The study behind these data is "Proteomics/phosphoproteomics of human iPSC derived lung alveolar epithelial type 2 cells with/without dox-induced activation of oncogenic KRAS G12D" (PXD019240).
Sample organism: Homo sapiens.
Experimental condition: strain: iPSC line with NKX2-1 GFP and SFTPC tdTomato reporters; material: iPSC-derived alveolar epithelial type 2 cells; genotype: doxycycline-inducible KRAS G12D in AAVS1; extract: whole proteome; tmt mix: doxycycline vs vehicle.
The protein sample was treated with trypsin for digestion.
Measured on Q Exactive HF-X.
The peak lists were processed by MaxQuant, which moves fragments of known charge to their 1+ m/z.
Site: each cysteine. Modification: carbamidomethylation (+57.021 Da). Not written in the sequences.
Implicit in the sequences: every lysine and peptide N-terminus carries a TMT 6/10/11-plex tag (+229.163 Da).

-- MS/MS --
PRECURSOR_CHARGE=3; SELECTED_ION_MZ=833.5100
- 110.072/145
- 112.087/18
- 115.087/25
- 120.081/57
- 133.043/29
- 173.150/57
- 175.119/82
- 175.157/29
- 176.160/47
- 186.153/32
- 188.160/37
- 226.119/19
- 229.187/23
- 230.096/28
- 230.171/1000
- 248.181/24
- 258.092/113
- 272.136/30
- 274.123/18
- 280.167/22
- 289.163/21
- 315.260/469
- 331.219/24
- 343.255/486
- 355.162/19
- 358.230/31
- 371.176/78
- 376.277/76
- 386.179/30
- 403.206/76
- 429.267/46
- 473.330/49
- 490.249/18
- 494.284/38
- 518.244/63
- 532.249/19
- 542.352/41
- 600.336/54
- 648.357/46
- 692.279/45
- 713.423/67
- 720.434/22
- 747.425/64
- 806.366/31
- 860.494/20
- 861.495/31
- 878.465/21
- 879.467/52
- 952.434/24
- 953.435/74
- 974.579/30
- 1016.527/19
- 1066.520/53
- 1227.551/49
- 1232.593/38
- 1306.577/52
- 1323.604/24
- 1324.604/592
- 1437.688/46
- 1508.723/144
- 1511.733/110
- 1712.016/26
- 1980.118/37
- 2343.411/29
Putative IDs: {"QALLAELEEQKIVQAK": "90%"}
Modified residues: only the fixed ones
Elemental formula: C104[13C]12H199N24[15N]3O32
Precursor mass error: -0.3 ppm
From protein: Protein MIS12 homolog (MIS12, Q9H081)
Neutral mass: 2497.508 Da
Peak labels: 230.171 is cleaved tag, 358.230 is b1, 376.277 is y1, 429.267 is b2, 542.352 is b3, 1712.016 is b11